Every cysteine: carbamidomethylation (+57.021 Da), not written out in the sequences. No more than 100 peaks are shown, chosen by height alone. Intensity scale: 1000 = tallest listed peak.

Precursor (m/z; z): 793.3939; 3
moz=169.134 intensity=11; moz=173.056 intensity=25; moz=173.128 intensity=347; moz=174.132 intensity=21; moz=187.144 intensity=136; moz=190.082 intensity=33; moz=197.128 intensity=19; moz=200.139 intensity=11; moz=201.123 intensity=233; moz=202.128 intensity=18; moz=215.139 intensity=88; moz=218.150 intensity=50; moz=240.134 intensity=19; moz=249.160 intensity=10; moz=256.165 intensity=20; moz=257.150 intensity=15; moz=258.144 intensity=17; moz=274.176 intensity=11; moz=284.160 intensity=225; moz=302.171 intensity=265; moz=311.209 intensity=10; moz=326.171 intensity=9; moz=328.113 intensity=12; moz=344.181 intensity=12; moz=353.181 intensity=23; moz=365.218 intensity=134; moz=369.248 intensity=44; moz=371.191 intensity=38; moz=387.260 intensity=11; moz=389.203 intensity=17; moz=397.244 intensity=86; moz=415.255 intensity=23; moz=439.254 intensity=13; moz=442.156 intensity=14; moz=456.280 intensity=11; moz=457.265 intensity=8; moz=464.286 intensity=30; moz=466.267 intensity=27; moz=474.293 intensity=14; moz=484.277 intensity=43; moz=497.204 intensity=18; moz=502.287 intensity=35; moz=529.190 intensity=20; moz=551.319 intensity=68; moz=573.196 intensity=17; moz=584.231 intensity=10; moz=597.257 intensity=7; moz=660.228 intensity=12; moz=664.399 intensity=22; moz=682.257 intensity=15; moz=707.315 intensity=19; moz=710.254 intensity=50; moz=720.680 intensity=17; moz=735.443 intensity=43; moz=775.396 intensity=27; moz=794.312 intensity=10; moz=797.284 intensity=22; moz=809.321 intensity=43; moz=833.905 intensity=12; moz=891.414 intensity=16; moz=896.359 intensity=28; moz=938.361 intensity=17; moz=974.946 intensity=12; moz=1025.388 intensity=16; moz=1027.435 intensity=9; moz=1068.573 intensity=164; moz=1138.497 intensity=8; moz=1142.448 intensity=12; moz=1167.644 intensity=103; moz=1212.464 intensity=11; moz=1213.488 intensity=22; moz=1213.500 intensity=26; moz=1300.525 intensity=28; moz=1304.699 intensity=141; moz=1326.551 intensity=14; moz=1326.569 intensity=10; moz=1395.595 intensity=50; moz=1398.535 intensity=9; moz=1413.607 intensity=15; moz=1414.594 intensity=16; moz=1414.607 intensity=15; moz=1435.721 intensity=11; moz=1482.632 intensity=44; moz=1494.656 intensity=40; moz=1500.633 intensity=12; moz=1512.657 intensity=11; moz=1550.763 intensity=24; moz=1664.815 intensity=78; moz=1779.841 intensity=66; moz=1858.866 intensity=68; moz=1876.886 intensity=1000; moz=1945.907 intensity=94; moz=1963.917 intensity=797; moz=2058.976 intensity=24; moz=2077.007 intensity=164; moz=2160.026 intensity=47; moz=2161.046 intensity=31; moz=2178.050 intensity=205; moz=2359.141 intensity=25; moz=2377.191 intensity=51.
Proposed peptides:
  SLTLSPDDNMHVEGFALSVFAK - 99%
Calculated mass: 2377.1624 Da | Backbone bonds with an ion: 16 of 21 | Measured neutral mass: 2377.160 Da
Annotated peaks:
a2 173.128
a2 M+1 174.132
LT-CO internal 187.144
LT-H2O internal 197.128
y2-H2O 200.139
b2 201.123
b2 M+1 202.128
LT internal 215.139
y2 218.150
a3 274.176
b3-H2O 284.160
b3 302.171
PDD internal 328.113
y3 365.218
a4 387.260
b4-H2O 397.244
b4 415.255
PDDN internal 442.156
y4 464.286
a5 474.293
b5-H2O 484.277
b5 502.287
y5 551.319
PDDNM internal 573.196
y6 664.399
PDDNMH internal 710.254
y7 735.443
y14 2+ 775.396
y10 1068.573
y11 1167.644
y12 1304.699
y15 1664.815
y16 1779.841
y17-H2O 1858.866
y17 1876.886
y18-H2O 1945.907
y18 1963.917
y19 2077.007
y20-H2O 2160.026
y20-H2O M+1 2161.046
y20 2178.050

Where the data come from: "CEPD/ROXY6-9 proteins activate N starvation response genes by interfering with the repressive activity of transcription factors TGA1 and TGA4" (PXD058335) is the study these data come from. Sampled organism(s): Arabidopsis thaliana. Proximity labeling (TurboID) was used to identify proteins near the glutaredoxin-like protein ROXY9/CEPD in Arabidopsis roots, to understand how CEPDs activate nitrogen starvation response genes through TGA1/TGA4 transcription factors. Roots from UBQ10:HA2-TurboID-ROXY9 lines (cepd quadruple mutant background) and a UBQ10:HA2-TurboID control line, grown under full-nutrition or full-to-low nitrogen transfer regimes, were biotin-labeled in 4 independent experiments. Experimental condition: strain: Col-0; material: root; treatment: biotin 150 µM, 1 h; extract: streptavidin pull-down of biotinylated proteins. Proteolysis: trypsin. Recorded on Q Exactive HF. Where isotope peaks gave a fragment's charge, it was converted to its singly charged m/z.